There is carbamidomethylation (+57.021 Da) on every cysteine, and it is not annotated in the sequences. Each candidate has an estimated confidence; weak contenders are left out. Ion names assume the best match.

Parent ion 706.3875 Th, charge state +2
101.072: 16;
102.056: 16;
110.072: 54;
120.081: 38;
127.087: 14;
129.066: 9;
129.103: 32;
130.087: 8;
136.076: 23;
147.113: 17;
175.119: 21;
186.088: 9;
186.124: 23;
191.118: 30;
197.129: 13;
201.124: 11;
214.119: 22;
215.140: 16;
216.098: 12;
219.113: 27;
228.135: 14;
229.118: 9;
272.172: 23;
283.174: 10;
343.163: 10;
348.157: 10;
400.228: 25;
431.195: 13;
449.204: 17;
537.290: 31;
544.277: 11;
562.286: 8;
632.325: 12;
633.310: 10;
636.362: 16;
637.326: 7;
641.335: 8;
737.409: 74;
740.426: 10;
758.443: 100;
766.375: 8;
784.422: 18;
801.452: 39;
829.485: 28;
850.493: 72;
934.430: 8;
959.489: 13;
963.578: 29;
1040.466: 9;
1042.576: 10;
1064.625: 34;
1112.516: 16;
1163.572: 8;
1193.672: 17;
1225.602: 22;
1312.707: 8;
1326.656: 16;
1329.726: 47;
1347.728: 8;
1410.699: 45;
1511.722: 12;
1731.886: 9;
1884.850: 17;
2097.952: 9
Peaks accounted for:
y1 175.119
y2 272.172
y3 400.228
y4 537.290
y5 636.362
y6 737.409
y7 850.493
y8 963.578
y9 1064.625
y10 1193.672
b2 219.113
b3 348.157
b4 449.204
b5 562.286
b4-H2O 431.195
b5-H2O 544.277
a2 191.118
int(TL-H2O) 197.129
int(TV) 201.124
int(TL) 215.140
immonium Q 101.072
immonium E 102.056
immonium H 110.072
immonium F 120.081
Top candidate: AFETLLTVHQPR
ID confidence: firm, 99%
Chemical formula: C64H102N18O18
Theoretical neutral mass: 1410.7619 Da
Precursor mass error: -1.1 ppm
Explained intensity: 47%
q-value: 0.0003
Stretches of unproven order: A1-F2

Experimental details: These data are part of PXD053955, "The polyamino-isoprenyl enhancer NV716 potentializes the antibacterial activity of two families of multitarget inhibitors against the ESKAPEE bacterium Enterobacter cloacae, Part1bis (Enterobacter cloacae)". Species: Enterobacter cloacae. Experimental condition: strain: ATCC 23355; material: cell lysate; extract: streptavidin enrichment of click-labelled proteins. Proteins were digested with trypsin. MS used: Q Exactive Plus. Note that fragments of known charge are reported as if singly charged.